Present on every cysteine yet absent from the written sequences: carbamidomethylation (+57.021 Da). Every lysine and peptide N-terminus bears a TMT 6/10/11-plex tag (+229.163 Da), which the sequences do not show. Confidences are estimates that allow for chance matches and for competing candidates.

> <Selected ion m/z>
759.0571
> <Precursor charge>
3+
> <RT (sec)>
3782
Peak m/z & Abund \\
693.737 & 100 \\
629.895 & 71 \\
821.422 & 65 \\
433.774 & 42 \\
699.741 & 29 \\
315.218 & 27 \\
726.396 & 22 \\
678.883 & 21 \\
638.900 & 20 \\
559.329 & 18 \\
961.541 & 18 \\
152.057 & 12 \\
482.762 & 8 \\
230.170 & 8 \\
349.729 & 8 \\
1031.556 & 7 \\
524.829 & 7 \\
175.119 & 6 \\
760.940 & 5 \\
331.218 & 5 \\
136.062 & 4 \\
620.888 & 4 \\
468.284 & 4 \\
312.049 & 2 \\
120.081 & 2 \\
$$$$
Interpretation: TLDFDPLLS[+79.9663]PAS[+79.9663]PKR
Posterior probability: 99%
Close rivals: nothing close
Mods: phosphorylation on S9 and phosphorylation on S12 | Calculated monoisotopic mass: 2274.1468 Da | Explained intensity: 46% | Bond coverage: 7 of 14 | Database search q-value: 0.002 | Source protein: Akirin-2 (AKIRIN2, Q53H80) | Protein positions: 10-24 | Residues the ladder does not order: L2-D3, F4-D5, P6-L7, L8-S9, P10-S12, P13-K14
Assigned peaks: 120.081 (immonium F), 175.119 (y1), 230.170 (cleaved tag), 315.218 (y3^2), 331.218 (b1), 349.729 (y4-H3PO4^2), 433.774 (y6-H3PO4^2), 482.762 (y6^2), 559.329 (b3), 678.883 (y10-H3PO4^2), 726.396 (parent-H3PO4^3), 821.422 (b5), 1031.556 (b7)

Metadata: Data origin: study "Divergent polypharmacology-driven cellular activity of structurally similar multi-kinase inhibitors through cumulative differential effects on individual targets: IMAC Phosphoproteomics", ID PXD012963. The sample was obtained from Homo sapiens. Experimental condition: strain: NCI-H1155; material: cells; health: lung cancer cell line; dose: 1 µM; time: 3 h; extract: IMAC phosphopeptide enrichment; tmt channels: DMSO vehicle, foretinib, cabozantinib (duplicates each). The sample was digested using trypsin. Measured on Q Exactive.